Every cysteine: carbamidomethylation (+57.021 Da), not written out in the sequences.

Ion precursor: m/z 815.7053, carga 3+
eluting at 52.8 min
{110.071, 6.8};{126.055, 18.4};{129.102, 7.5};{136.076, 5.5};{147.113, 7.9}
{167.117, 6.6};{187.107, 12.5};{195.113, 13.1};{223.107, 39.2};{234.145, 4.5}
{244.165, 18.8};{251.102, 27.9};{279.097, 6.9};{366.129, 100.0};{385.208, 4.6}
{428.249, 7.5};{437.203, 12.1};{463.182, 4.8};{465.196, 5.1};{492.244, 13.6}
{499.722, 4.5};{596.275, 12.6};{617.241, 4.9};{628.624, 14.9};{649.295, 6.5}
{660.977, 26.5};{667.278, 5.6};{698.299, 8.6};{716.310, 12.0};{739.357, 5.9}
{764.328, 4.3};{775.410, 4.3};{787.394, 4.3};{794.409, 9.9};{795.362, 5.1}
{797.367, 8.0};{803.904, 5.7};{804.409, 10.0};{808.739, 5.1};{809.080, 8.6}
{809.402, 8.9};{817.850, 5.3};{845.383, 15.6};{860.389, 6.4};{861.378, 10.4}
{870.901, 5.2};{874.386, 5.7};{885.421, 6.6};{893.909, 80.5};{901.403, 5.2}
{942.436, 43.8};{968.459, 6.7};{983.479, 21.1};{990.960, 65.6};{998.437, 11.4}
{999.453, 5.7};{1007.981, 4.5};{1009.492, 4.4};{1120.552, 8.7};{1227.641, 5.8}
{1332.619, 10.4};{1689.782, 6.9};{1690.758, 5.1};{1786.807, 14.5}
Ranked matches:
1) SYDVPPPPMEPDHPFYS[Formyl]NISK 80%
Precursor neutral mass: 2444.094 Da
Marked peaks:
ion	m/z
imm. H	110.071
y1-H2O	129.102
imm. Y	136.076
y1	147.113
internal PP-CO	167.117
internal PP	195.113
a2	223.107
y2	234.145
b2	251.102
internal YD	279.097
b3	366.129
a4	437.203
b4	465.196
y8^2	492.244
internal PPMEPD	667.278
y6	739.357
y14^2	845.383
y15^2	893.909
y16^2	942.436
y8	983.479
y17^2	990.960
y9	1120.552
y11	1332.619
y15	1786.807

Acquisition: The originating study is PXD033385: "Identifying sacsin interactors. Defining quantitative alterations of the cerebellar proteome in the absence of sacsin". Species in the dataset: Homo sapiens and Mus musculus. Recorded for this sample: strain: C57BL/6; material: cerebellum; genotype: Sacs knockout; extract: whole tissue lysate (8 M urea); method: Orbitrap Exploris 480. Protease used: trypsin. Dissociation method: HCD.